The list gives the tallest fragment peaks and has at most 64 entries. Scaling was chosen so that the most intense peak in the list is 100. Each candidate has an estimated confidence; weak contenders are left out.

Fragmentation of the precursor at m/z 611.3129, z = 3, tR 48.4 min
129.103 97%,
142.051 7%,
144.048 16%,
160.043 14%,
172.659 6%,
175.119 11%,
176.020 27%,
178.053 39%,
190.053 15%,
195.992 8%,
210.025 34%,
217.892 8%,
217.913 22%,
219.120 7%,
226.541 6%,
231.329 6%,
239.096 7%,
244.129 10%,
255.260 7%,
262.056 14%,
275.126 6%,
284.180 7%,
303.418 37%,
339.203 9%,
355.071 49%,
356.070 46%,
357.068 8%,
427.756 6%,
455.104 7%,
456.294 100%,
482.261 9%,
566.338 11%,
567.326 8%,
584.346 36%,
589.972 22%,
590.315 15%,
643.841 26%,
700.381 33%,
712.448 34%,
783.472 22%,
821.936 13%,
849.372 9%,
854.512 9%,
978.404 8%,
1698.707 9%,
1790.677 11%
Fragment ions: y4 (456.294) | y5 (584.346) | y6 (712.448) | y13^2 (700.381) | y12^2 (643.841) | y7 (783.472) | b1 (190.053) | y15^2 (821.936) | y1 (175.119) | b7 (849.372) | b4-CH4SO (482.261) | y8 (854.512) | b8 (978.404) | y5-NH3 (567.326) | y8^2 (427.756)
Best candidate: [Acetyl]-M[Oxidation]DKLTSDEAAKQPALR (99%)
Modifications: acetylation on the N-terminus and oxidation on M1
Monoisotopic mass: 1830.9146 Da
Matched intensity: 37%
Protein match: [histone H3]-lysine(36) N-trimethyltransferase (Dvir\GJ13235, B4LGJ8)
Protein positions: 1-16
Organism: Drosophila virilis
Residues the ladder does not order: D2-K3, T5-D7, P13-L15

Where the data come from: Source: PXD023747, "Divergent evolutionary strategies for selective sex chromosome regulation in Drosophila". The sample was obtained from Drosophila virilis. Experimental condition: treatment: FLAG-only control pull-down; extract: anti-FLAG affinity purification, on-bead tryptic digest. Protease for the digest: trypsin. Setup: Q Exactive HF, HCD.